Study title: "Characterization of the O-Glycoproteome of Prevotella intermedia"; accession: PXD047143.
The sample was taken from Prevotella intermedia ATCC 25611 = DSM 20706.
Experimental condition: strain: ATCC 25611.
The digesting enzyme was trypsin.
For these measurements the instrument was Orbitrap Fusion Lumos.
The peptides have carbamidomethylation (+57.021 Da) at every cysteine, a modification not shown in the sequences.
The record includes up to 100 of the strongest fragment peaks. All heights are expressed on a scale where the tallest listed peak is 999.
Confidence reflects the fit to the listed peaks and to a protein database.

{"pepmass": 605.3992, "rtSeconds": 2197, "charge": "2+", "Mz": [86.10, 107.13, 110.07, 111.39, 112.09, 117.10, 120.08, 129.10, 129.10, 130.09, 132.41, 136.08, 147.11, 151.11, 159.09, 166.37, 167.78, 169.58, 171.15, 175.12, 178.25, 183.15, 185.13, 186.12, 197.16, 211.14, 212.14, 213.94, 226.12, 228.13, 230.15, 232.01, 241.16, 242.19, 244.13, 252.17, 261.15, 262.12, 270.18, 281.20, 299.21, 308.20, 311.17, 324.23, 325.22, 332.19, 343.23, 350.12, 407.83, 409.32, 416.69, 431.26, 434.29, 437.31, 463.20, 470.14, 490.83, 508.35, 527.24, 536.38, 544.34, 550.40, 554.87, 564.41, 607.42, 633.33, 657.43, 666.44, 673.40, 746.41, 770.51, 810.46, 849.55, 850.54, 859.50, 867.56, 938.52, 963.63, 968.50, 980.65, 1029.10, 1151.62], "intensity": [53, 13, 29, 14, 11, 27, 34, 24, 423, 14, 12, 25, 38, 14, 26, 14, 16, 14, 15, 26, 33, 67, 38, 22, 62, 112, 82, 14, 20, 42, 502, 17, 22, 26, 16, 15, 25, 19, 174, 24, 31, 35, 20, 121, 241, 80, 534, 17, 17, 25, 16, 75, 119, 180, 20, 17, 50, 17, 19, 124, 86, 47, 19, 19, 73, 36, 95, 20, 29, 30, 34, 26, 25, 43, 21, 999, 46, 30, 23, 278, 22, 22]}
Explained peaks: 867.56 (y8), 343.23 (b3), 230.15 (b2), 129.10 (y1-H2O), 980.65 (y9), 325.22 (b3-H2O), 437.31 (int. LPII), 536.38 (int. PIILV), 324.23 (int. LPI), 434.29 (y8²⁺), 211.14 (int. LP), 657.43 (y6), 544.34 (y5), 212.14 (b2-H2O), 332.19 (y3), 431.26 (y4), 607.42 (int. PIILVA), 183.15 (int. LP-CO), 86.10 (imm(L/I)), 490.83 (y9²⁺), 850.54 (y8-NH3), 147.11 (y1), 770.51 (y7), 963.63 (y9-NH3), 242.19 (int. KL), 261.15 (y2), 554.87 (y10²⁺), 244.13 (y2-NH3), 130.09 (y1-NH3)
Peptide: TKLPIILVANK - near certain
Modified residues: none
Monoisotopic mass: 1208.7856 Da
Explained intensity: 76%
Protein: GTPase Der (der, A0A0S3ULG1)
Protein positions: 110-120
Protein's organism: Prevotella intermedia
Observed mass: 1208.784 Da
Order not fixed by the main ion series: none